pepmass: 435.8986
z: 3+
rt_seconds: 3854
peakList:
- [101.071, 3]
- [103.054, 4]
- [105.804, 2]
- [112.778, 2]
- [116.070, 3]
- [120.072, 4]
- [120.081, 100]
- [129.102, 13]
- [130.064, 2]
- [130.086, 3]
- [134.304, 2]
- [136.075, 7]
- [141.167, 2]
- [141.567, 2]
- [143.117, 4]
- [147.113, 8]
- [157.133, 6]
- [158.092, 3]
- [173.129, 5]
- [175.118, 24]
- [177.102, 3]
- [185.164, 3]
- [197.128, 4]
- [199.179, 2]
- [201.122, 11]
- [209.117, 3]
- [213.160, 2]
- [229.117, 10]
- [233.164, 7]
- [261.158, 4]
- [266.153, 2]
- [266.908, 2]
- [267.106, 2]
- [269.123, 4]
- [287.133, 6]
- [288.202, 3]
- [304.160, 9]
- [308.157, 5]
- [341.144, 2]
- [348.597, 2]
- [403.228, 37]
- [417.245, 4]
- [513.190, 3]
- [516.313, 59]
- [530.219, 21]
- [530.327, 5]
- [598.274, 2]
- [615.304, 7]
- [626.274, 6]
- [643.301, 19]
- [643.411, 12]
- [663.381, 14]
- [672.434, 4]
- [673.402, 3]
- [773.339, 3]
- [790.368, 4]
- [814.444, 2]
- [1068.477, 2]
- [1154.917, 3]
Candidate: DDKGNIFLVER (confidence 99%)
Modified residues: none
Molecular formula: C57H92N16O19
Precursor mass error: +1.2 ppm
Bond coverage: 6 of 10
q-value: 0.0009
Neutral mass: 1304.674 Da
Identified fragments: imm. F 120.081 | y4 516.313 | y3 403.228 | y1 175.118 | b5 530.219 | b6 643.301 | y5 663.381 | int. VE-28 201.122 | int. VE 229.117 | y2 304.160 | int. IF-28 233.164 | a6 615.304 | y2-17 287.133 | b6-17 626.274 | b7 790.368 | int. IF 261.158 | b7-17 773.339 | b5-17 513.190 | int. LV-28 185.164 | y1-17 158.092 | b3-18 341.144 | int. LV 213.160

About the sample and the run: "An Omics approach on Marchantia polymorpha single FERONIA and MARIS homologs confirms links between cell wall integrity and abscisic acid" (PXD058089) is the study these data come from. The sample derives from Marchantia polymorpha. The study compares Marchantia polymorpha knock-down mutants of the FERONIA homolog (Mpfer-1) and the MARIS homolog (Mpmri-1) with wild-type Tak-1 and Tak-2 by transcriptomics and proteomics. It asks how these cell wall integrity components regulate defense and abscisic acid responses. Sample conditions: run type: fraction series; material: thallus with rhizoids; pooled conditions: Tak-1, Tak-2, Mpfer-1, Mpmri-1; extract: strong cation exchange fractionation; fraction: SCX fraction 6. Proteolysis was carried out with trypsin. The mass spectrometer used was Q Exactive Plus, with HCD as the fragmentation method.